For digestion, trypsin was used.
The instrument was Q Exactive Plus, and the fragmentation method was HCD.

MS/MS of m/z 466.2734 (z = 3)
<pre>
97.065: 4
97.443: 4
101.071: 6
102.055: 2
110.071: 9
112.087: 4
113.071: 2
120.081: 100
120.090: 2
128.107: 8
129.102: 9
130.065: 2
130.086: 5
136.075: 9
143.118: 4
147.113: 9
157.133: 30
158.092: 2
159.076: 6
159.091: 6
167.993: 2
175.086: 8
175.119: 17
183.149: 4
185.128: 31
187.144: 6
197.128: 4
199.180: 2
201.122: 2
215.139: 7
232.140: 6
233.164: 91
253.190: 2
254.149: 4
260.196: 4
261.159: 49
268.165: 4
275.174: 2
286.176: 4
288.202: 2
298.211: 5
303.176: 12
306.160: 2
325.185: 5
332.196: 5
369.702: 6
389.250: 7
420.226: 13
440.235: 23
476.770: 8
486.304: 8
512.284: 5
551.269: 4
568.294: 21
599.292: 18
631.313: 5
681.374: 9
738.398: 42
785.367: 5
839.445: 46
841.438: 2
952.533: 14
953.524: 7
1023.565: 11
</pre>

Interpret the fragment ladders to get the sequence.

Neutral precursor mass: 1395.798 Da, from m/z 466.2734 at charge 3+.

y-ion ladder, read starting at the C-terminus, from H2O plus a proton (19.018):
y1 175.119: +156.101 = R
y2 232.140: +57.021 = G
y3 303.176: +71.036 = A
y4 440.235: +137.059 = H
y5 568.294: +128.059 = Q
y6 681.374: +113.080 = L/I
y7 738.398: +57.024 = G
y8 839.445: +101.047 = T
y9 952.533: +113.088 = L/I
y10 1023.565: +71.032 = A
Taking the last y ion from MH+ leaves 373.24 = an open gap

Putting the steps together: [373.24]ALTGLQHAGR. This is not a full sequence. Each L may be isoleucine.

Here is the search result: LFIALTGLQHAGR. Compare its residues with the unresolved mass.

373.24 = LFI (calculated 373.237)
Total: 1395.799 Da calculated, 1395.798 Da from the precursor.

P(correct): 99%
Identified fragments: 120.08 [Imm-F], 233.16 [a2], 261.16 [b2], 839.45 [y8], 738.40 [y7], 185.13 [internal IA], 157.13 [internal IA-CO], 440.24 [y4], 568.29 [y5], 175.12 [y1], 952.53 [y9], 420.23 [y8²⁺], 303.18 [y3], 1023.57 [y10], 681.37 [y6], 110.07 [Imm-H], 476.77 [y9²⁺], 215.14 [internal LT], 369.70 [y7²⁺], 232.14 [y2], 101.07 [Imm-Q], 187.14 [internal LT-CO], 159.08 [internal TG], 332.20 [internal FIA], 512.28 [y10²⁺], 298.21 [internal IAL], 112.09 [Imm-R-NH3], 268.17 [internal ALT-H2O], 197.13 [internal LT-H2O], 286.18 [internal ALT], 551.27 [y5-NH3], 158.09 [y1-NH3]